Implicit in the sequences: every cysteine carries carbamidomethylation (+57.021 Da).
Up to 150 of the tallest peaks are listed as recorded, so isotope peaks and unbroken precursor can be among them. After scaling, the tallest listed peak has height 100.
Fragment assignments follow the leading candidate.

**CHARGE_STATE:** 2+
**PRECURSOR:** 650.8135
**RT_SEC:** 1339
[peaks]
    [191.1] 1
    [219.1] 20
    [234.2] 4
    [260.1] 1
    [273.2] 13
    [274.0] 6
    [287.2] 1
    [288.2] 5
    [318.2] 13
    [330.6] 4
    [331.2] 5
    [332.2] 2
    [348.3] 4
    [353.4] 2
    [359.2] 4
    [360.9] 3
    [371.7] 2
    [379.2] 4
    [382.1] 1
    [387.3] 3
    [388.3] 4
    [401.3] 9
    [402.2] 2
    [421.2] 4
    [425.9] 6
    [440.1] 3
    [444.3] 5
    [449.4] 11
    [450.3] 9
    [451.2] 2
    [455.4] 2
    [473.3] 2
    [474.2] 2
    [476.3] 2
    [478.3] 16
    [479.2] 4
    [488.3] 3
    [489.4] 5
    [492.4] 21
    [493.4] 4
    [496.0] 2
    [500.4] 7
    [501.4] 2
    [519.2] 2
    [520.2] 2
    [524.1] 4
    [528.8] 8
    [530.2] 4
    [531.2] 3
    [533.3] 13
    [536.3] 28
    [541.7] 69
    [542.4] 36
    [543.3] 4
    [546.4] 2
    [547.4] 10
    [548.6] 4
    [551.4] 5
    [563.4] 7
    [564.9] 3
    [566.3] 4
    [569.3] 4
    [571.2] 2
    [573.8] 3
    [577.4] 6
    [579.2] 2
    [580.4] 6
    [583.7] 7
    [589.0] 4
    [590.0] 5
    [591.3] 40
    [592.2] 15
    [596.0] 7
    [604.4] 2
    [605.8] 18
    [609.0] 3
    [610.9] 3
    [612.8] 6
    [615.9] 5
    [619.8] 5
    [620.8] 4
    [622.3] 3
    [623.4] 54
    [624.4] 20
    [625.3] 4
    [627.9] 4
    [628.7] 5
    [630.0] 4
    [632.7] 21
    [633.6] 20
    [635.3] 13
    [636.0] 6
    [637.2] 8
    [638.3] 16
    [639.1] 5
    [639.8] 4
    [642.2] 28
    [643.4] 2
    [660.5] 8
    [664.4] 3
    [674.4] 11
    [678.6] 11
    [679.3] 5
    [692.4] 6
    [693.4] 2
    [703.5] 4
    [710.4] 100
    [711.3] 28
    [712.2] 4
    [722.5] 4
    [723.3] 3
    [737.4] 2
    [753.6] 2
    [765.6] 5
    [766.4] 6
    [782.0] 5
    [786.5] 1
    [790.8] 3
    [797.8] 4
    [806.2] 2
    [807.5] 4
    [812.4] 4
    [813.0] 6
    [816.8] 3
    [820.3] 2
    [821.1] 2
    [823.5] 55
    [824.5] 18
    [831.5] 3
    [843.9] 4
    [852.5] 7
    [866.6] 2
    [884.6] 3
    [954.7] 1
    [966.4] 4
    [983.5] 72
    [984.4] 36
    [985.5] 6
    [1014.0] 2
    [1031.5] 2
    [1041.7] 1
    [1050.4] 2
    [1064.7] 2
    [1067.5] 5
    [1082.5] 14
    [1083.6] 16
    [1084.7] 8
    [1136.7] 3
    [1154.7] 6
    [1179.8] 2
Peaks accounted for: b2 (219.1), y2 (234.2), b3 (318.2), y3-NH3 (331.2), y3 (348.3), y4 (449.4), b4 (478.3), b4 13C (479.2), y9++ (492.4), y5 (536.3), y10++ (541.7), a5 (563.4), b5 (591.3), b5 13C (592.2), y6 (623.4), y6 13C (624.4), b6-H2O (660.5), y7-H2O (692.4), y7 (710.4), y7 13C (711.3), y8 (823.5), y8 13C (824.5), b8 (852.5), y9 (983.5), y9 13C (984.4), b10 (1067.5), y10 (1082.5)
Top hit: FAVCLSSSTNSK
Confidence in the match: 99%
PTMs: only the fixed ones
Chemical formula: C54H89N15O20S
Calculated monoisotopic mass: 1299.6129 Da
Error: -0.3 ppm
Cleavages seen: 9 of 11
Precursor neutral mass: 1299.612 Da
Residues whose order the peaks leave open: F1-A2, S11-K12

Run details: Sample details: material: floral nectar. The digest was prepared with trypsin. The instrument was LTQ Orbitrap Velos. The fragment scans are low resolution (about ±0.5 m/z).